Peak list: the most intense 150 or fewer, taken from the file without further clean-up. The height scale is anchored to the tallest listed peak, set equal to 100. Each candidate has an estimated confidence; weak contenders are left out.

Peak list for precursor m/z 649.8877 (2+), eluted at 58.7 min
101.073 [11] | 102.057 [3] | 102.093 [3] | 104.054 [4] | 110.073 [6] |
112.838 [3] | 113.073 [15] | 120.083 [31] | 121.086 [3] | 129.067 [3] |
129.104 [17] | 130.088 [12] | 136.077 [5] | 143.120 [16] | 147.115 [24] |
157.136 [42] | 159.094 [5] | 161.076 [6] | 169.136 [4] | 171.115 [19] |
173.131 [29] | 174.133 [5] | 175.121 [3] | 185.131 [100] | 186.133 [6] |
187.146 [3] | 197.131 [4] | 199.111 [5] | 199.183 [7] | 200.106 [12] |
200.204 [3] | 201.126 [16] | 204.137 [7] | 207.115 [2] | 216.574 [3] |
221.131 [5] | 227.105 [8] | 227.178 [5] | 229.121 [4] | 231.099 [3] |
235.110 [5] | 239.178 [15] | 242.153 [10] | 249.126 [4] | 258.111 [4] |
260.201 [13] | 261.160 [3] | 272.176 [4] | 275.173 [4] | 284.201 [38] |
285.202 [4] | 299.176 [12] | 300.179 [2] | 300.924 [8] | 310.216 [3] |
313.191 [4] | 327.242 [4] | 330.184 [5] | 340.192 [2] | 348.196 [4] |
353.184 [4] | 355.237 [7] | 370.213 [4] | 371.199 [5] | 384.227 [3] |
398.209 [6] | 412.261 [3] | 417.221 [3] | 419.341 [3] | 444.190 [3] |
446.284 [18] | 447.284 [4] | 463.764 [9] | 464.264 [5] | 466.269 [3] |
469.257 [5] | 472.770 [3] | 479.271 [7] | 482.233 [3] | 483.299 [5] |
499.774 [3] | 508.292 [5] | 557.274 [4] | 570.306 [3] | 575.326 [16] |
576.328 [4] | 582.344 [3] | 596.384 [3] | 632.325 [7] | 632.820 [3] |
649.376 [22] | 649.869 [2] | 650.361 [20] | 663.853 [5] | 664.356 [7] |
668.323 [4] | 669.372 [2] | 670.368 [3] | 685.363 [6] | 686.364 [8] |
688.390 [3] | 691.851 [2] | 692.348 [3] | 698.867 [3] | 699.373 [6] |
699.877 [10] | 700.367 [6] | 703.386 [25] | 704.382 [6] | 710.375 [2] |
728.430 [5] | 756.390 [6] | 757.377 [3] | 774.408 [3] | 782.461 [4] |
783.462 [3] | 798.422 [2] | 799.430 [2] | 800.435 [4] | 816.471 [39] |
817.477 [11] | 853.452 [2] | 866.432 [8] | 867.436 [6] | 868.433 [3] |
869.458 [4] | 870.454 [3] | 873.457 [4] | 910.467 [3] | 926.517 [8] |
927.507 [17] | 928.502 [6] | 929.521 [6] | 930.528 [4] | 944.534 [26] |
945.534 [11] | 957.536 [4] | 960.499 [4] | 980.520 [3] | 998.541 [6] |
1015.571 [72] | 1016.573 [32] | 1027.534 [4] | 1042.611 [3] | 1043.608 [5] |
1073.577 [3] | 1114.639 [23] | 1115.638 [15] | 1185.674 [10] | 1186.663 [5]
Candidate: LAVAQLQEWLK
P(correct): 99%
Modified residues: none; Chemical formula: C61H99N15O16; Calculated monoisotopic mass: 1297.7394 Da; Error: +16.5 ppm; From protein: Prephenate dehydrogenase (RAK27_03170, A0AAW9JZR2); Protein positions: 158-168; Observed mass: 1297.761 Da; Order not shown by the fragments: none
Peak labels: 101.073 [imm. Q]; 102.057 [imm. E]; 129.104 [y1-H2O]; 130.088 [y1-NH3]; 143.120 [AV-CO internal]; 147.115 [y1]; 157.136 [a2]; 159.094 [imm. W]; 171.115 [AV internal]; 185.131 [b2]; 186.133 [b2 isotope]; 200.106 [AQ internal]; 242.153 [QL internal]; 258.111 [QE internal]; 260.201 [y2]; 284.201 [b3]; 285.202 [b3 isotope]; 299.176 [VAQ internal]; 300.179 [VAQ internal isotope]; 313.191 [AQL internal]; 327.242 [a4]; 353.184 [LQE-H2O internal]; 355.237 [b4]; 370.213 [QLQ internal]; 371.199 [LQE internal]; 412.261 [VAQL internal]; 446.284 [y3]; 447.284 [y3 isotope]; 463.764 [y7-H2O++]; 464.264 [y7-H2O++ isotope]; 466.269 [b5-NH3]; 472.770 [y7++]; 483.299 [b5]; 499.774 [y8-NH3++]; 508.292 [y8++]; 575.326 [y4]; 576.328 [y4 isotope]; 596.384 [b6]; 686.364 [y5-NH3]; 703.386 [y5]; 816.471 [y6]; 817.477 [y6 isotope]; 926.517 [y7-H2O]; 927.507 [y7-NH3]; 928.502 [y7-NH3 isotope]; 944.534 [y7]; 945.534 [y7 isotope]; 998.541 [y8-NH3]; 1015.571 [y8]; 1016.573 [y8 isotope]; 1114.639 [y9]; 1115.638 [y9 isotope]; 1185.674 [y10]

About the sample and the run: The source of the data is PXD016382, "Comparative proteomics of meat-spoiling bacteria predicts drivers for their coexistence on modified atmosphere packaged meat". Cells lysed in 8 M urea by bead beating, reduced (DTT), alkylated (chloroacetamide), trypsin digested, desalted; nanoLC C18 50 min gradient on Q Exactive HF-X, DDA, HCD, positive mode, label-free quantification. Experimental condition: material: bacterial cells; medium: meat simulation medium; time: exponential growth phase. The protein sample was treated with trypsin for digestion. Tandem mass spectra were obtained on Q Exactive HF-X by means of HCD fragmentation.